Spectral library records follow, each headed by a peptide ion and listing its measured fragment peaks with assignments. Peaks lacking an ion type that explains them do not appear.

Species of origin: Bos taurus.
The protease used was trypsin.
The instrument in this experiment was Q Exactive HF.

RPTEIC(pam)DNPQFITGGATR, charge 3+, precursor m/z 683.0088
- 1000.450: 999 <b8>
- 822.446: 909 <y8>
- 562.295: 855 <y6>
- 675.377: 603 <y7>
- 226.119: 406 <internal-PQ>
- 886.409: 315 <b7>
- 461.245: 315 <y5>
- 604.774: 272 <b10-NH3++>
- 524.282: 263 <y10++>
- 597.334: 243 <b5>
- 686.818: 199 <b11++>
- 175.120: 187 <y1>
- 983.425: 160 <b8-NH3>
- 982.440: 143 <b8-H2O>
- 404.224: 141 <y4>
- 515.769: 141 <y10-NH3++>
- 549.255: 139 <b9++>
- 198.124: 95 <internal-PQ-CO>
Match confidence: 0.99

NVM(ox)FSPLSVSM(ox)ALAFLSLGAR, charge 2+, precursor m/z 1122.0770
- 1648.890: 999 <y16>
- 1584.912: 895 <y16-CH4SO>
- 361.155: 755 <b3>
- 1252.678: 609 <y12>
- 1438.755: 432 <y14>
- 763.443: 405 <y7>
- 1188.676: 368 <y12-CH4SO>
- 295.110: 344 <internal-M(ox)F>
- 1671.943: 328 <y17-CH4SO>
- 595.254: 293 <b5>
- 1351.725: 288 <y13>
- 834.479: 280 <y8>
- 616.379: 277 <y6>
- 1018.605: 267 <y10>
- 503.294: 262 <y5>
- 382.144: 257 <internal-M(ox)FS>
- 175.118: 244 <y1>
- 508.220: 198 <b4>
- 824.950: 192 <y16++>
- 214.117: 177 <b2>
- 303.177: 175 <y3>
- 947.566: 173 <y9>
- 1882.993: 170 <y18>
- 1735.939: 165 <y17>
Match confidence: 0.99

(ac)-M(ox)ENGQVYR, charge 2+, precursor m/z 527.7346
- 190.053: 999 <b1>
- 865.411: 511 <y7>
- 175.119: 418 <y1>
- 136.075: 294 <immonium Y>
- 102.055: 287 <immonium E>
- 162.057: 282 <a1>
- 84.045: 256 <immonium E-H2O>
- 338.184: 173 <y2>
- 736.379: 164 <y6>
- 158.092: 134 <y1-NH3>
- 87.056: 133 <immonium N>
- 101.071: 132 <immonium Q>
Match confidence: 0.95